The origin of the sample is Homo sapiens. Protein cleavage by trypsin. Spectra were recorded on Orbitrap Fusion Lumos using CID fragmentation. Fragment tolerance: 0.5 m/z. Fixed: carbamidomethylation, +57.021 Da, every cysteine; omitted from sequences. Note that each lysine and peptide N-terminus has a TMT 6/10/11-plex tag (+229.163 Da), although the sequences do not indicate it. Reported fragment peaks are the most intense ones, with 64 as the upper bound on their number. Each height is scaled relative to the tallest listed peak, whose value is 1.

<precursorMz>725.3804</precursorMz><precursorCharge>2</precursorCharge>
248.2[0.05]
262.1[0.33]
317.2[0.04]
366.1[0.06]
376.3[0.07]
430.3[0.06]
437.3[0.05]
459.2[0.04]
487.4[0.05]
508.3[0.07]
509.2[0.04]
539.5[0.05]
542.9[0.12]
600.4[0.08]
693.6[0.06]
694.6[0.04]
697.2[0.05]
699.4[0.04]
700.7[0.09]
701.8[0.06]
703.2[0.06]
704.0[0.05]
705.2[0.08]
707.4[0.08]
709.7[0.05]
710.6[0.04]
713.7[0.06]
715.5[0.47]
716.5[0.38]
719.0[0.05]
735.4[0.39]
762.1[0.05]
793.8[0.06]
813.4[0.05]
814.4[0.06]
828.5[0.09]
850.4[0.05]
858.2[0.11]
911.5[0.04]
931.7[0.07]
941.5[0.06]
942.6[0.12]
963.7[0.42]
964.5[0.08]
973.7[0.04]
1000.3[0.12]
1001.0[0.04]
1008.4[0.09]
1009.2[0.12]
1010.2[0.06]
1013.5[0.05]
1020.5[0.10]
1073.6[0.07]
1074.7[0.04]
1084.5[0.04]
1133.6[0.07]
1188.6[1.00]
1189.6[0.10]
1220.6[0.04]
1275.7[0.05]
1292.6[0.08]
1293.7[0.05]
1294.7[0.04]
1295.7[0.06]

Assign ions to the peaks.
262.1 y2 +SR
508.3 y4 +MD
735.4 y6 +IN
850.4 y7 +D
963.7 y8 +L
1020.5 y9 +G
1133.6 y10 +L
317.2 b1 +S
430.3 b2 +L
487.4 b3 +G
600.4 b4 +L
715.5 b5 +D
828.5 b6 +I
942.6 b7 +N
1073.6 b8 +M
1188.6 b9 +D
1275.7 b10 +S
1074.7 b8 isotope
1189.6 b9 isotope

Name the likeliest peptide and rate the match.
SLGLDINMDSR
Confidence: almost certain

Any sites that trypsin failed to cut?
Missed sites: 0.